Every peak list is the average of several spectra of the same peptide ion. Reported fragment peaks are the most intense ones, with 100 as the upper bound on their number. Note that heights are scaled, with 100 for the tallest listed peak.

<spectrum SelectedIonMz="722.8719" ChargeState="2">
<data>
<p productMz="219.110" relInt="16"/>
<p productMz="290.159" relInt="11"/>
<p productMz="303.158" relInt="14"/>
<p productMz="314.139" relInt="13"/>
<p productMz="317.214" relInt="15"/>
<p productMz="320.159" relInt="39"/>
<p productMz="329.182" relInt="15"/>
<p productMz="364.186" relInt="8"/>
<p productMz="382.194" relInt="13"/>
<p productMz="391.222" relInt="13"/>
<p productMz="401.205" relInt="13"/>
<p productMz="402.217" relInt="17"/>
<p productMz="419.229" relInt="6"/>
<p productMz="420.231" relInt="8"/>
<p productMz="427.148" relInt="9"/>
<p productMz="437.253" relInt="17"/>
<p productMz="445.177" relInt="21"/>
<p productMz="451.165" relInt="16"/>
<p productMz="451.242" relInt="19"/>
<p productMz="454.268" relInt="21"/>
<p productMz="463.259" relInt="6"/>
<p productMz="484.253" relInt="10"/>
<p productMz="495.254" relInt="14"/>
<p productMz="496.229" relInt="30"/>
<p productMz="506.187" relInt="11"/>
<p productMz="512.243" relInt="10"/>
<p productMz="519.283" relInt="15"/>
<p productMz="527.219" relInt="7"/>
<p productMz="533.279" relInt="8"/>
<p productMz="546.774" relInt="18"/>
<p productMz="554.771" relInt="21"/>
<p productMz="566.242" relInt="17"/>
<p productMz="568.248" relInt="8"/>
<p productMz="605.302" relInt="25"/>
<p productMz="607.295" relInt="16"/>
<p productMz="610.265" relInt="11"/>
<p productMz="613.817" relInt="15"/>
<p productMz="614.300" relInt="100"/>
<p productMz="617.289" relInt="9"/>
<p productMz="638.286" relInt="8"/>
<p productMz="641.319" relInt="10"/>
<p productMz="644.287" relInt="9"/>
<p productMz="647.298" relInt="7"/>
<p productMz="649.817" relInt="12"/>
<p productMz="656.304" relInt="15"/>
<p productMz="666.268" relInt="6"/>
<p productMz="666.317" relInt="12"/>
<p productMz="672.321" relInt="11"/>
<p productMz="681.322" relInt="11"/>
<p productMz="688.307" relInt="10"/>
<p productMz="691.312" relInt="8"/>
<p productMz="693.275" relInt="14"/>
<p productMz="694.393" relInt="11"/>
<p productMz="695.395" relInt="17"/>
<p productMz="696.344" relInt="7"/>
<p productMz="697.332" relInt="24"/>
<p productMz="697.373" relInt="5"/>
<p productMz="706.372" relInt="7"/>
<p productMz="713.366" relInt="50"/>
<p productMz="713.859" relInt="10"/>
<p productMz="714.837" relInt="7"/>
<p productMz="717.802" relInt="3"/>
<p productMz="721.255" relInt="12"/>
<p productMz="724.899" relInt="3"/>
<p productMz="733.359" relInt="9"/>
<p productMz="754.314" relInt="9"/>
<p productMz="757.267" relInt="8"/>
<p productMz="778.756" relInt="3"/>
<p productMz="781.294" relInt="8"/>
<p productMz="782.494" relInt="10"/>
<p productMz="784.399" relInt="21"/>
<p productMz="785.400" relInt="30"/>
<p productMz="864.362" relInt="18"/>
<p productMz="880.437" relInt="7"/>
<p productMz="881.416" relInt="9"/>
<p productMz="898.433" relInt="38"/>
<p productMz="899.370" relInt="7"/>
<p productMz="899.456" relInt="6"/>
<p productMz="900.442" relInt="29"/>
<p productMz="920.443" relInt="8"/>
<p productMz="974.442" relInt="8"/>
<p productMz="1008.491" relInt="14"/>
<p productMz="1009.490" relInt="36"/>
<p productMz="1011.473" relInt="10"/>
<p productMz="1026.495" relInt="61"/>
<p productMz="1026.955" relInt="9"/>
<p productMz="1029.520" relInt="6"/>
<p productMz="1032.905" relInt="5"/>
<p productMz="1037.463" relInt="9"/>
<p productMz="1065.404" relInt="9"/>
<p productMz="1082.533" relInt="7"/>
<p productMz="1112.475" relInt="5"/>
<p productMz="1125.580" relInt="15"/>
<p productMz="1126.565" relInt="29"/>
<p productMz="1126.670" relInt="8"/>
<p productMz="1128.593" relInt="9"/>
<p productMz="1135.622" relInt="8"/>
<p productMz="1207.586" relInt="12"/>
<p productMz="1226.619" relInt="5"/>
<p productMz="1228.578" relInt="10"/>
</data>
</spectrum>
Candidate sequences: {"FATVQNAVC(+57.02)HVAK": "99%"}
Modifications: carbamidomethylation on C9
Formula: C63H101N19O18S
Matched intensity: 46%
Order not shown by the fragments: F1-A2, V11-A12
Peak identities: b2 (219.110), QNA internal (314.139), y3 (317.214), b3 (320.159), TVQ internal (329.182), b4-18 (401.205), b4 (419.229), y4-17 (437.253), NAVC(+57.02) internal (445.177), y4 (454.268), VC(+57.02)HV internal (496.229), y10-17(2+) (554.771), b11-18(2+) (605.302), y11(2+) (613.817), y5 (614.300), b12-17(2+) (641.319), b6-17 (644.287), b12(2+) (649.817), y6-17 (696.344), y6 (713.366), parent-18(2+) (713.859), y7 (784.399), y8-17 (881.416), y8 (898.433), b9-17 (974.442), y9-17 (1009.490), y9 (1026.495), y10 (1125.580), y11 (1226.619)

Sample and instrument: Taxonomy: Zea mays. Fragmentation used: CID.